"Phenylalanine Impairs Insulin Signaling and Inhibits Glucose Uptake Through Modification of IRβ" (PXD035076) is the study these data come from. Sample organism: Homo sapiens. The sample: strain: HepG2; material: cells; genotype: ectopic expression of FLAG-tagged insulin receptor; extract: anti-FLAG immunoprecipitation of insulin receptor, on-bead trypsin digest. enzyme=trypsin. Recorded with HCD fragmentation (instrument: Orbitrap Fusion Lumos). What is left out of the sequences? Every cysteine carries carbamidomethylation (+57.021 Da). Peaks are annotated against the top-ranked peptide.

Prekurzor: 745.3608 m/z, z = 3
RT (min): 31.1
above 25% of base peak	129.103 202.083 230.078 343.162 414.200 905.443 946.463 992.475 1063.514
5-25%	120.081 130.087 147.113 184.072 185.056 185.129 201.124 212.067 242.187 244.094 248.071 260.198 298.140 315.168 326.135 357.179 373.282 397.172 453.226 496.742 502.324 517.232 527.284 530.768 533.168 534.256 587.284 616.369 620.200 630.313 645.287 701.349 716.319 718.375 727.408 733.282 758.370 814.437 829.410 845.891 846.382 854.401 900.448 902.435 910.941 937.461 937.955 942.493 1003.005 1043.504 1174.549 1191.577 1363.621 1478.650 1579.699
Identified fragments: 147.113: y1 +K | 260.198: y2 +L | 373.282: y3 +L | 502.324: y4 +E | 616.369: y5 +N | 905.443: y7 +CE | 453.226: y7++ | 992.475: y8 +S | 496.742: y8++ | 1063.514: y9 +A | 1191.577: y10 +Q | 1363.621: y12 +GD | 1478.650: y13 +N[Deamidated] | 1579.699: y14 +T | 854.401: y15++ +K | 910.941: y16++ +L | 946.463: y17++ +A | 1003.005: y18++ +I | 230.078: b2 +ND | 343.162: b3 +I | 414.200: b4 +A | 527.284: b5 +L | 1043.504: b10 | 129.103: y1-H2O | 130.087: y1-NH3 | 242.187: y2-H2O | 727.408: y6-H2O | 1174.549: y10-NH3 | 587.284: y10-H2O++ | 645.287: y11-NH3++ | 845.891: y15-NH3++ | 902.435: y16-NH3++ | 937.461: y17-H2O++ | 937.955: y17-NH3++ | 212.067: b2-H2O | 326.135: b3-NH3 | 397.172: b4-NH3 | 202.083: a2 | 315.168: a3 | 185.129: IA internal | 244.094: DQ internal | 248.071: SC internal | 357.179: NEL internal | 533.168: CENE internal
First choice: NDIALKTN[Deamidated]GDQASCENELLK [0.98]
PTMs: deamidation on N8
Chemical formula: C91H152N26O37S
Share of listed intensity explained: 81%
Backbone bonds with an ion: 16 of 19
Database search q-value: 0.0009
Protein match: Insulin receptor (INSR, P06213)
Position in protein: 482-501
Organism: Homo sapiens
Neutral mass: 2233.061 Da
Order taken from the database: N1-D2, G9-D10, C14-E15